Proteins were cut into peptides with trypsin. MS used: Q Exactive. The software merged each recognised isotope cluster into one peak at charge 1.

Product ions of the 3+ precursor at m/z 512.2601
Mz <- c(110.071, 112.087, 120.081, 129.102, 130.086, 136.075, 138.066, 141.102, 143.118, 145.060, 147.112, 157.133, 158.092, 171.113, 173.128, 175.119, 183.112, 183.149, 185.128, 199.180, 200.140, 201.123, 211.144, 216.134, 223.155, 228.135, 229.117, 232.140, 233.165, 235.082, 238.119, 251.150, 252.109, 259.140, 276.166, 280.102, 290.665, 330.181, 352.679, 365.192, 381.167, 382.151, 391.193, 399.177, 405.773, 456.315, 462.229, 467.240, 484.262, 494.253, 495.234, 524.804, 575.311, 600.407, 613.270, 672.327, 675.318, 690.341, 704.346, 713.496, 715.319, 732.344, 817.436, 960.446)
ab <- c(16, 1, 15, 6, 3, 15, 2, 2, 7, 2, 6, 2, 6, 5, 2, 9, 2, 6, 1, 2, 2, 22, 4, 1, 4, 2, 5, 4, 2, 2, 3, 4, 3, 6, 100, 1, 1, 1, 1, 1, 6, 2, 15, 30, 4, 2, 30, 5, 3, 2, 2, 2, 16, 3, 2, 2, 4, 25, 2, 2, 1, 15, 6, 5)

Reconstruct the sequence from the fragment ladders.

The precursor, m/z 512.2601 with charge state 3+, has neutral mass 1533.758 Da.

The y ladder begins at 19.018 (water plus a proton) and is read from the C-terminus:
y1 175.119: +156.101 = R
y2 276.166: +101.047 = T
y3 391.193: +115.027 = D
y4 462.229: +71.036 = A
y5 575.311: +113.082 = L/I
y6 690.341: +115.030 = D
From the final y ion to the full peptide (MH+): 844.42 = a gap, not read here

b ions read from the N-terminal end; the starting point is a proton (1.007):
b? 399.177: +398.170 = a gap, not read here
b? 675.318: +276.141 = a gap, perhaps L/I + Y
b? 732.344: +57.026 = G
b? 960.446: +228.102 = a gap, perhaps D + L/I, or E + V, or M + P, or N + N

Across the two ladders, b 732.344 to the complement of y 690.341: 113.09 = L/I

Partial sequence: [398.170][276.141]GLDLADTR. I and L are not distinguished.

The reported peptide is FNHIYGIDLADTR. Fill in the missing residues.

The gap of 398.170 is FNH, calculated 398.170.
The gap of 276.141 is IY, calculated 276.147.
Its calculated mass is 1533.758 Da, and the precursor gives 1533.758.

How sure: firm, 99%
Matched peaks: imm(H) 110.071 | imm(R-NH3) 112.087 | imm(F) 120.081 | imm(Y) 136.075 | int(GI-CO) 143.118 | int(LA-CO) 157.133 | y1-NH3 158.092 | int(GI) 171.113 | y1 175.119 | int(LA) 185.128 | int(ID-CO) 201.123 | int(HI-CO) 223.155 | int(ID) 229.117 | int(HI) 251.150 | int(NH) 252.109 | y2-NH3 259.140 | y2 276.166 | int(NHI) 365.192 | b3-H2O 381.167 | b3-NH3 382.151 | y3 391.193 | b3 399.177 | y4 462.229 | b4-H2O 494.253 | b4-NH3 495.234 | y5 575.311 | y6-H2O 672.327 | b5 675.318 | y6 690.341 | a6 704.346 | b6-NH3 715.319 | b6 732.344 | b8 960.446